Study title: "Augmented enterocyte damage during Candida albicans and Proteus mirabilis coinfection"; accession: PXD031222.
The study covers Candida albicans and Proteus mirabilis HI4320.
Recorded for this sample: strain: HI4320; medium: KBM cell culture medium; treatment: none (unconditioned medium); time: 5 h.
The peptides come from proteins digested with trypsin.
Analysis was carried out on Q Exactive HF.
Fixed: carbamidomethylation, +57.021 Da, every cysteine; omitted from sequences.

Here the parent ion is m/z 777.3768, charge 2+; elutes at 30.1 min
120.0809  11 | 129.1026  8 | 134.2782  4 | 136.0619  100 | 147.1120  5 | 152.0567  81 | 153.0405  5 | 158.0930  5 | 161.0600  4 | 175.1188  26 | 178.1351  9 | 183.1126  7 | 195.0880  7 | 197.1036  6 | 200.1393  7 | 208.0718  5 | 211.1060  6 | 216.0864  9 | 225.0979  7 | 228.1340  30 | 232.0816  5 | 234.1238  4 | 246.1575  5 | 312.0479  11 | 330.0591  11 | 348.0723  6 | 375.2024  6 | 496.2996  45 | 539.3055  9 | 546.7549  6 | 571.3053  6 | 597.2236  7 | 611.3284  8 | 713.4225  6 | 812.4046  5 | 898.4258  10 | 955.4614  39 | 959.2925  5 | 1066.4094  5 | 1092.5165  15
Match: LNFSHGSAEDHLAR - 0.99
PTMs: none
Elemental formula: C66H100N22O22
Theoretical neutral mass: 1552.7383 Da
Mass error: +0.5 ppm
Matched intensity: 39%
Cleavages seen: 9 of 13
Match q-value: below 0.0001
Taxon: Proteus mirabilis
Observed mass: 1552.739 Da
What each peak is:
- y1, 175.1188
- y2, 246.1575
- y4, 496.2996
- y5, 611.3284
- y8, 898.4258
- y9, 955.4614
- y10, 1092.5165
- y10²⁺, 546.7549
- b2, 228.1340
- b3, 375.2024
- y1-NH3, 158.0930
- b2-NH3, 211.1060
- a2, 200.1393
- Imm-F, 120.0809